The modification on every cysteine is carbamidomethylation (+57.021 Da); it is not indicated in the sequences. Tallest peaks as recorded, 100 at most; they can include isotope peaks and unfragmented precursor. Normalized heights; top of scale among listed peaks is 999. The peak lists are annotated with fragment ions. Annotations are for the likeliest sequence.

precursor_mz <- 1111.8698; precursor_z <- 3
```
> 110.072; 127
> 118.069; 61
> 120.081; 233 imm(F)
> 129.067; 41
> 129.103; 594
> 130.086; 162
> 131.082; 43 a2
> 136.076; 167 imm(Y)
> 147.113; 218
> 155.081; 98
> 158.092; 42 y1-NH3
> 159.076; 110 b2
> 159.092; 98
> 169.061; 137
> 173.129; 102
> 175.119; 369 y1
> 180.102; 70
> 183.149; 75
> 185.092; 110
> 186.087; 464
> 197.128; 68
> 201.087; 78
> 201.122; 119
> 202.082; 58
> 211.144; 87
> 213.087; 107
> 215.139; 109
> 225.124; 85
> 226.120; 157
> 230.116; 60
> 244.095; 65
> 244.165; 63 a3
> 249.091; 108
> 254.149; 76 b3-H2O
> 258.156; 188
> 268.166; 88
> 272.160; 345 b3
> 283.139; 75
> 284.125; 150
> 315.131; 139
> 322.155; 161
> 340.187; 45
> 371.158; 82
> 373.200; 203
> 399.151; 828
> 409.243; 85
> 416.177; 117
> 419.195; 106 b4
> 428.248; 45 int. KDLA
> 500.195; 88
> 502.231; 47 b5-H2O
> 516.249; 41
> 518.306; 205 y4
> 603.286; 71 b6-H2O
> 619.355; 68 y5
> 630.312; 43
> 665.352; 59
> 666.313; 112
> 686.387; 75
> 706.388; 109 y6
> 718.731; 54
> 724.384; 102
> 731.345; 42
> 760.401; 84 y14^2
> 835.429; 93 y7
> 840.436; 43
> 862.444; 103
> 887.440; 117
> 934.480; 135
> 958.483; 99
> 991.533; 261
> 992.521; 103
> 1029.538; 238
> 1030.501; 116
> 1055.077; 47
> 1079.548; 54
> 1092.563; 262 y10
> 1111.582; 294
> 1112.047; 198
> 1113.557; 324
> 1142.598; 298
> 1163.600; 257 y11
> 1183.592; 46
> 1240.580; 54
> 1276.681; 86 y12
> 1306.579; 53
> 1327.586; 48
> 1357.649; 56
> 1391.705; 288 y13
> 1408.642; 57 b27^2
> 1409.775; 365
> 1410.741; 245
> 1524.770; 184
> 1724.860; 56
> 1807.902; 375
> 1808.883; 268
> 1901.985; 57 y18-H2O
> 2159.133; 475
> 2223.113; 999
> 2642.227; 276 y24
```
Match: SALM[Oxidation]TTAYNEDNSGETIKDLATGVESTPFVR
Confidence: 90%
Runners-up: nothing close
Mods: oxidation on M4
Molecular formula: C141H225N37O54S
Mass error: +4.7 ppm
Bond coverage: 14 of 30
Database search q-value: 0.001
Protein match: Subtilisin-like protease (LOC100837181, I1IEK4)
Position in protein: 580-610

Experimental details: The origin of the sample is Brachypodium distachyon. Conditions of this sample: material: leaf; health: healthy; extract: co-immunoprecipitation eluate, in-gel trypsin digest. Digestion: trypsin. Mass spectrometer used: Q Exactive HF. Processing: isotope clusters collapsed and converted to charge 1; other peaks left as measured.